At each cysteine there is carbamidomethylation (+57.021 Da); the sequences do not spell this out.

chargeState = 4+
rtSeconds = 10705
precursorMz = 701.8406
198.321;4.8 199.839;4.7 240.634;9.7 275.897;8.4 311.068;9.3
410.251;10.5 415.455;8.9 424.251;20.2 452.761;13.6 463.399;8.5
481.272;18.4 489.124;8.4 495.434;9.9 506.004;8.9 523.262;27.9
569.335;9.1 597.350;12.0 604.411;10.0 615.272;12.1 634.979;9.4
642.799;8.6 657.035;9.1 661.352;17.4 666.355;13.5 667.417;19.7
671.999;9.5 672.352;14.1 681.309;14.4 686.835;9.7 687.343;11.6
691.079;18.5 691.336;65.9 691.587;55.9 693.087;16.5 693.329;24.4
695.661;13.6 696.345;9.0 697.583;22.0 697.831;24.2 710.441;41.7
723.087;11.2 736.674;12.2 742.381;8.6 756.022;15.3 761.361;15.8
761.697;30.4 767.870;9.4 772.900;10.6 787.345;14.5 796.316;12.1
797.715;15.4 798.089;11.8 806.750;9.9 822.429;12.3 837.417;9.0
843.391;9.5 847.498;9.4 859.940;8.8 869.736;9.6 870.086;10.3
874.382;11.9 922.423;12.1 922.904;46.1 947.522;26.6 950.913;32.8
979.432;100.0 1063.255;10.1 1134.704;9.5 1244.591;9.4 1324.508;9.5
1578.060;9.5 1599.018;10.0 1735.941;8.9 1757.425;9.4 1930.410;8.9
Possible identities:
* [+43.0058]-RVLGQLHGGPSSCSATGTNRSDQYGR (prob. 30%)
Precursor neutral mass: 2803.333 Da
Ions assigned: y19++ at 979.432; b6 at 710.441; y18++ at 950.913; b22+++ iso1 at 761.697; y4 at 523.262; y13-H2O++ at 697.831; p-NH3++++ at 697.583; b7++ at 424.251; b9++ at 481.272; b22+++ at 761.361; b8++ at 452.761; y21+++ at 736.674; y17+++ at 615.272; b5 at 597.350; b7 at 847.498; y24-H2O++ at 1244.591

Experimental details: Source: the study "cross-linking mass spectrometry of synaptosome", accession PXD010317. Sample origin: Mus musculus. Conditions of this sample: run type: fraction series; strain: C57BL/6; material: cerebellum; extract: synaptosome fraction; treatment: DSSO cross-linking; fraction: SCX fraction 19. Digestion was done with trypsin. MS2 spectra: CID, acquired on LTQ Orbitrap Elite.